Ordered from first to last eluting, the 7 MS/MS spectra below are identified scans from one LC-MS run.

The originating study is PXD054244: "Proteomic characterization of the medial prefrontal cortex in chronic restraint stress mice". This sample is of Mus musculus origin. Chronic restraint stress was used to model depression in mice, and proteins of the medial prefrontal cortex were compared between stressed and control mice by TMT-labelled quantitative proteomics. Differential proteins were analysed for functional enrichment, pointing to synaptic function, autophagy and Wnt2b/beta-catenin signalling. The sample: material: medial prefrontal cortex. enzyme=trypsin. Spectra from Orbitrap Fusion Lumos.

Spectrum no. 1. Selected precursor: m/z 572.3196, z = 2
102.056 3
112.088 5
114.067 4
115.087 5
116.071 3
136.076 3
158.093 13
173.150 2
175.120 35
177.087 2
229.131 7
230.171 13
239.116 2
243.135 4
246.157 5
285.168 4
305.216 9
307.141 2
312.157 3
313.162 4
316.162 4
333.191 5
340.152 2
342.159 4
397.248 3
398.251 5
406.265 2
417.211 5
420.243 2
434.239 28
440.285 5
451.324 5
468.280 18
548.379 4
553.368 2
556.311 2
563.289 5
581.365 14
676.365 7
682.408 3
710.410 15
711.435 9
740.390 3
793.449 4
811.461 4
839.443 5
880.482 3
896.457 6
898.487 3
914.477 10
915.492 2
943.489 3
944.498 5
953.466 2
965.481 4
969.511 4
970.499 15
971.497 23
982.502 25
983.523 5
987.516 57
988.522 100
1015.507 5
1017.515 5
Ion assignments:
y1 +R: 175.120
y2 +A: 246.157
y3 +S: 333.191
y4 +T: 434.239
y5 +E: 563.289
y6 +I: 676.365
b1 +(tmtpro)-Y: 468.280
b2 +I: 581.365
b3 +E: 710.410
b4 +T: 811.461
b5 +S: 898.487
b6 +A: 969.511
y1-NH3: 158.093
y2-NH3: 229.131
y3-NH3: 316.162
y4-NH3: 417.211
b4-H2O: 793.449
b5-H2O: 880.482
a1: 440.285
a2: 553.368
a3: 682.408
imm. E: 102.056
imm. R-NH3: 112.088
imm. Y: 136.076
intact tag: 305.216
ID: (tmtpro)-YIETSAR - 0.90
Mods: a TMTpro tag on the N-terminus
Formula: C44[13C]7H83N11[15N]2O16
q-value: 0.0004
Source protein: Ras-related protein Rab-39B (Rab39b, Q8BHC1)

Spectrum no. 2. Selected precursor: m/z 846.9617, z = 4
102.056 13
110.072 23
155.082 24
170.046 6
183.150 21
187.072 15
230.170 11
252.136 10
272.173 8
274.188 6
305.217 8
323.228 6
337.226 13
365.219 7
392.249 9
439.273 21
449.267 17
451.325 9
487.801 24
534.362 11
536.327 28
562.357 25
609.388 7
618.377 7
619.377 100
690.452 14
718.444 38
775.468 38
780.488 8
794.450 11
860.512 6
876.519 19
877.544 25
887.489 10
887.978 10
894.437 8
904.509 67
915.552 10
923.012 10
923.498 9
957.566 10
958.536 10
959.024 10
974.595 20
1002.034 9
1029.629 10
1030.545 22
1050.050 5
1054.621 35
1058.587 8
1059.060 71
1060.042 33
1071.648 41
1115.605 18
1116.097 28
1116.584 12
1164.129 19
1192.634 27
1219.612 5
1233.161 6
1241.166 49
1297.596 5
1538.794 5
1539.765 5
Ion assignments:
y2 +PR: 272.173
y7: 780.488
y8 +P: 877.544
y8²⁺: 439.273
y9 +P: 974.595
y9²⁺: 487.801
y10 +P: 1071.648
y10²⁺: 536.327
y15²⁺: 794.450
y17²⁺ +GE: 887.489
y20²⁺ +SAA: 1002.034
y21²⁺ +G: 1030.545
y22²⁺ +G: 1059.060
y23²⁺ +L: 1115.605
y24²⁺ +P: 1164.129
y25²⁺ +G: 1192.634
y26²⁺ +P: 1241.166
b1 +(tmtpro)-S: 392.249
b2 +G: 449.267
b3 +L: 562.357
b4 +G: 619.377
b5 +V: 718.444
b6 +G: 775.468
b7 +E: 904.509
b9 +PG: 1058.587
y8-NH3: 860.512
y9-NH3: 957.566
y10-NH3: 1054.621
y22-H2O²⁺: 1050.050
a3: 534.362
a5: 690.452
a7: 876.519
internal PG: 155.082
internal GE: 187.072
internal PGP: 252.136
internal PGPL: 365.219
imm. E: 102.056
intact tag: 305.217
y23²⁺ iso1: 1116.097
ID: (tmtpro)-SGLGVGEPGPLGGSAAGESQMGLPPPPAALRPR - 0.99
Mods: a TMTpro tag on the N-terminus
Formula: C141[13C]7H243N41[15N]2O45S
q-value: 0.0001
Source protein: PDZ domain-containing protein GIPC1 (Gipc1, Q9Z0G0)

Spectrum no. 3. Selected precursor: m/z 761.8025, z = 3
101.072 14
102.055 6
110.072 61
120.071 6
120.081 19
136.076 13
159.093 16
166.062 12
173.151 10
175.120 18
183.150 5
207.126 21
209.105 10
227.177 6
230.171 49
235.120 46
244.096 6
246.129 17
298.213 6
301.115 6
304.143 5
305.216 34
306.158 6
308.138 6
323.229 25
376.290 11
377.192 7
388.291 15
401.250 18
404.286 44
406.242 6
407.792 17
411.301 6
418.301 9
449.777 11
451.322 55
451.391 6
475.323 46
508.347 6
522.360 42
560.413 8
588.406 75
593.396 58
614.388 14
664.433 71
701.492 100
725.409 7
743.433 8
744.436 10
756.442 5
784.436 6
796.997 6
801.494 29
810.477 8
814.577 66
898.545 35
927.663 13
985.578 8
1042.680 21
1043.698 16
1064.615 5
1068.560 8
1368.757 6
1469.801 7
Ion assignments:
y1 +K(tmtpro): 451.322
y2 +A: 522.360
y3 +A: 593.396
y4 +A: 664.433
y5 +H: 801.494
y5²⁺: 401.250
y6 +P: 898.545
y6²⁺: 449.777
y7 +S: 985.578
y12: 1469.801
b1 +(tmtpro)-V: 404.286
b2 +A: 475.323
b3 +L: 588.406
b4 +L: 701.492
b5 +L: 814.577
b6 +L: 927.663
b7 +D: 1042.680
b13²⁺: 810.477
a1: 376.290
a3: 560.413
internal PH-CO: 207.126
internal HA: 209.105
internal LL: 227.177
internal PH: 235.120
internal DQ: 244.096
internal ALL: 298.213
internal DQG: 301.115
internal PHA: 306.158
internal PHAA: 377.192
internal ALLL: 411.301
imm. Q: 101.072
imm. H: 110.072
intact tag: 305.216
ID: (tmtpro)-VALLLLDQGASPHAAAK(tmtpro) - 0.90
Mods: a TMTpro tag on the N-terminus and a TMTpro tag on K17
Formula: C91[13C]14H177N23[15N]4O28
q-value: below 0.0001
Source protein: Ankyrin-3 (Ank3, G5E8K5)

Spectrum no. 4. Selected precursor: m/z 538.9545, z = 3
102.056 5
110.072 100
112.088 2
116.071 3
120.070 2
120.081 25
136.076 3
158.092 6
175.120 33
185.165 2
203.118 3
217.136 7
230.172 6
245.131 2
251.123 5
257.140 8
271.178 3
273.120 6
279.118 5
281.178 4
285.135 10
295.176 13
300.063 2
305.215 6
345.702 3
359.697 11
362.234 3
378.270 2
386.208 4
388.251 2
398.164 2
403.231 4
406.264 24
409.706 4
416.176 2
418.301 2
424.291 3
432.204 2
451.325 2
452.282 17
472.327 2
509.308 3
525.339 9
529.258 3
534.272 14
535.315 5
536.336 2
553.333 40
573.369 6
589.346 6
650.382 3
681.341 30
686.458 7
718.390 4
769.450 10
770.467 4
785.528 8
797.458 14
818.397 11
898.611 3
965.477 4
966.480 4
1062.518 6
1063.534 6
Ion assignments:
y1 +R: 175.120
y3 +LD: 403.231
y4 +M: 534.272
y5 +F: 681.341
y6 +H: 818.397
y6²⁺: 409.706
y7 +F: 965.477
y8 +P: 1062.518
b1 +(tmtpro)-T: 406.264
b2 +F: 553.333
b3 +P: 650.382
b4 +F: 797.458
y1-NH3: 158.092
y2-NH3: 273.120
y3-NH3: 386.208
b2-H2O: 535.315
a1: 378.270
a2: 525.339
internal FP-CO: 217.136
internal FP: 245.131
internal FM-CO: 251.123
internal FH-CO: 257.140
internal FM: 279.118
internal FH: 285.135
internal HFM: 416.176
internal FHF: 432.204
internal FPFH: 529.258
imm. H: 110.072
imm. R-NH3: 112.088
imm. F: 120.081
intact tag: 305.215
y7 iso1: 966.480
ID: (tmtpro)-TFPFHFMLDR - 0.99
Mods: a TMTpro tag on the N-terminus
Formula: C71[13C]7H112N16[15N]2O17S
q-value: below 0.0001
Source protein: Guanylate cyclase soluble subunit alpha-1 (Gucy1a1, Q9ERL9)
Another precursor seems to contribute: (tmtpro)-FHEIVITALLR [z=3] - y4 472.327, b2 589.346, y6 686.458, b3 718.390, y7 785.528, y8 898.611

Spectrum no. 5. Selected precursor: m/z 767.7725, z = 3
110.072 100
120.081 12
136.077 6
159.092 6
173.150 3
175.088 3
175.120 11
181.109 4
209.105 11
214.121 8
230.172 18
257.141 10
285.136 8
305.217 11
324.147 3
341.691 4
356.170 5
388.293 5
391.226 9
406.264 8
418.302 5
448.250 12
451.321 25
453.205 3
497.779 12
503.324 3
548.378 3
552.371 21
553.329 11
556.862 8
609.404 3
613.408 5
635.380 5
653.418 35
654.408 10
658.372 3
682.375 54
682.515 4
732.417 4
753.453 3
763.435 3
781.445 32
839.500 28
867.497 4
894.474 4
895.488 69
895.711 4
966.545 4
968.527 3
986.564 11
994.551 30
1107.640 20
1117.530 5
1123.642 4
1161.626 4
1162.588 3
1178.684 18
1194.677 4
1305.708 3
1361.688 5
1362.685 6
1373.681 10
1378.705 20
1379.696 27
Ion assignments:
y1 +K(tmtpro): 451.321
y2 +T: 552.371
y3 +T: 653.418
y4 +W: 839.500
y5 +F: 986.564
y7 +AH: 1194.677
b1 +(tmtpro)-T: 406.264
b2 +F: 553.329
b3 +E: 682.375
b4 +V: 781.445
b5 +N: 895.488
b6 +V: 994.551
b7 +L: 1107.640
b8 +A: 1178.684
b9²⁺ +H: 658.372
b4-H2O: 763.435
a4: 753.453
a5: 867.497
internal AH-CO: 181.109
internal AH: 209.105
internal VN: 214.121
internal HF-CO: 257.141
internal HF: 285.136
internal AHF: 356.170
imm. H: 110.072
imm. F: 120.081
imm. W: 159.092
intact tag: 305.217
ID: (tmtpro)-TFEVNVLAHFWTTK(tmtpro) - 0.99
Mods: a TMTpro tag on the N-terminus and a TMTpro tag on K14
Formula: C97[13C]14H167N21[15N]4O27
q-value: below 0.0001
Source protein: Estradiol 17-beta-dehydrogenase 11 (Hsd17b11, Q9EQ06)

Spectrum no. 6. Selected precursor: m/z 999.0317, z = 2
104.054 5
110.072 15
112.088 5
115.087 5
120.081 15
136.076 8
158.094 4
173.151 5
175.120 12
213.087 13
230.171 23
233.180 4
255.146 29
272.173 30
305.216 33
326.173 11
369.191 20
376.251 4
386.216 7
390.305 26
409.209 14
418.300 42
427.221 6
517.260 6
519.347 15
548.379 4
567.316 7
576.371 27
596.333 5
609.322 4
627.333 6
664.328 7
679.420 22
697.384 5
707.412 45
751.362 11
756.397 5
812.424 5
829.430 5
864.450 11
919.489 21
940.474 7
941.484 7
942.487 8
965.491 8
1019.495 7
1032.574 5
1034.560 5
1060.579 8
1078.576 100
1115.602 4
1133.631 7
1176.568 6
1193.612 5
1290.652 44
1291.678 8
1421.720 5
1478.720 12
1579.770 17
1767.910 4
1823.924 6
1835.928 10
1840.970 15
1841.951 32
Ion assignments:
y1 +R: 175.120
y2 +P: 272.173
y3 +N: 386.216
y4 +M: 517.260
y5 +F: 664.328
y6 +S: 751.362
y7 +L: 864.450
y8 +T: 965.491
y9 +L: 1078.576
y10 +D: 1193.612
y11 +P: 1290.652
y12 +M: 1421.720
y13 +G: 1478.720
y14 +T: 1579.770
b1 +(tmtpro)-L: 418.300
b2 +T: 519.347
b3 +G: 576.371
b4 +M: 707.412
b6 +PD: 919.489
b7 +L: 1032.574
b8 +T: 1133.631
y1-NH3: 158.094
y2-NH3: 255.146
y3-NH3: 369.191
y9-H2O: 1060.579
y10-NH3: 1176.568
b8-H2O: 1115.602
a1: 390.305
a3: 548.379
a4: 679.420
internal PD: 213.087
internal PDL: 326.173
internal PDLT: 427.221
imm. M: 104.054
imm. R-NH3: 112.088
imm. F: 120.081
intact tag: 305.216
ID: (tmtpro)-LTGMPDLTLSFMNPR - 0.99
Mods: a TMTpro tag on the N-terminus
Formula: C82[13C]7H146N20[15N]2O25S2
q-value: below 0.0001
Source protein: AP-3 complex subunit mu-2 (Ap3m2, Q8R2R9)

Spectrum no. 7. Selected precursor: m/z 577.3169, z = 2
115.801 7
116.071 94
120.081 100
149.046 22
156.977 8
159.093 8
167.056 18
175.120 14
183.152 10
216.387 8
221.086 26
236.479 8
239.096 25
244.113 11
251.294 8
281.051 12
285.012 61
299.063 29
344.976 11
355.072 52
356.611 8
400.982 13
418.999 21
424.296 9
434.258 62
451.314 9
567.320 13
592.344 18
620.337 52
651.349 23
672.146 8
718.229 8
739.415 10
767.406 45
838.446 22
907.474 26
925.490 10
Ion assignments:
y1 +P: 116.071
b1 +(tmtpro)-E: 434.258
b2 +W: 620.337
b3 +F: 767.406
b4 +A: 838.446
b5-H2O: 907.474
a2: 592.344
a3: 739.415
imm. F: 120.081
imm. W: 159.093
ID: (tmtpro)-EWFASLP - 0.98
Mods: a TMTpro tag on the N-terminus
Formula: C50[13C]7H81N9[15N]2O14
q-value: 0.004
Source protein: Glutamyl aminopeptidase (Enpep, P16406)